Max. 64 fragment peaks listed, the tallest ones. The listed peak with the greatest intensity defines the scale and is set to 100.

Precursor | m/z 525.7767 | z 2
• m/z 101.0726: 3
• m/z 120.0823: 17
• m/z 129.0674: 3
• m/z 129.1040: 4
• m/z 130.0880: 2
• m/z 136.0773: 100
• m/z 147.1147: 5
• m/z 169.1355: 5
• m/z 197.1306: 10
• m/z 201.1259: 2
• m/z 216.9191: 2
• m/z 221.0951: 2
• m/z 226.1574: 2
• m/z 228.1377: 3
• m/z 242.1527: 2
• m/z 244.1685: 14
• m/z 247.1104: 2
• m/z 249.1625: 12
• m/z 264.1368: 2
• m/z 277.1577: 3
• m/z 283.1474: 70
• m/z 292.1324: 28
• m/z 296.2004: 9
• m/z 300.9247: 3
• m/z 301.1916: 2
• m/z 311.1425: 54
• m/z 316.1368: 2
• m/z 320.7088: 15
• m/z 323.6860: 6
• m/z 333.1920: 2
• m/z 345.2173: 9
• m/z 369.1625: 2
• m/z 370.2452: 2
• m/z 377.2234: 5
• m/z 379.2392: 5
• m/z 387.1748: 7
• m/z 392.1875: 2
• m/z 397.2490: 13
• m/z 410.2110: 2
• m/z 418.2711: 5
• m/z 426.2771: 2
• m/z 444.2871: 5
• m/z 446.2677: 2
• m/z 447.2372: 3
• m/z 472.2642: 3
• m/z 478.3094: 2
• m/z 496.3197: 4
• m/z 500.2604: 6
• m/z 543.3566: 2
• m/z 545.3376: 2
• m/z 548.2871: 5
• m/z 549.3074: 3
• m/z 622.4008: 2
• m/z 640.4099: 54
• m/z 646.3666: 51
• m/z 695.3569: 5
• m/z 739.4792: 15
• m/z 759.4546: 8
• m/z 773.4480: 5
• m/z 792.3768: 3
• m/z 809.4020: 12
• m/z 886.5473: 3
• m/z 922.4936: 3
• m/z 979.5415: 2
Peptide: GAINFTNWK
Reliability: fairly high
Molecular formula: C49H71N13O13; Theoretical neutral mass: 1049.5294 Da; Precursor mass error: +9.0 ppm; Explained intensity: 11%; From protein: Peptide ABC transporter substrate-binding protein (KII88_08875, A0AB35G295); Protein positions: 453-461; Measured neutral mass: 1049.539 Da
Marked peaks:
147.1147  y(1)
333.1920  y(2)
447.2372  y(3)
548.2871  y(4)
695.3569  y(5)
809.4020  y(6)
922.4936  y(7)
129.0674  b(2)
242.1527  b(3)
129.1040  y(1)-H2O
130.0880  y(1)-NH3
792.3768  y(6)-NH3
101.0726  a(2)
120.0823  Imm-F
Probable co-eluting peptide: YFVPVVTPK/2 at m/z 525.31, with y(2) 244.1685, b(2) 311.1425, y(3) 345.2173, b(3) 410.2110, y(4) 444.2871, y(5) 543.3566, y(6) 640.4099, y(7) 739.4792, y(8) 886.5473

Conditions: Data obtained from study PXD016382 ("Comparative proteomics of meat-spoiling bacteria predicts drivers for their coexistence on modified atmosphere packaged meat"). Experimental condition: material: bacterial cells; medium: meat simulation medium; time: exponential growth phase. For digestion, trypsin was used. Fragmentation by HCD; spectra measured on Q Exactive HF-X.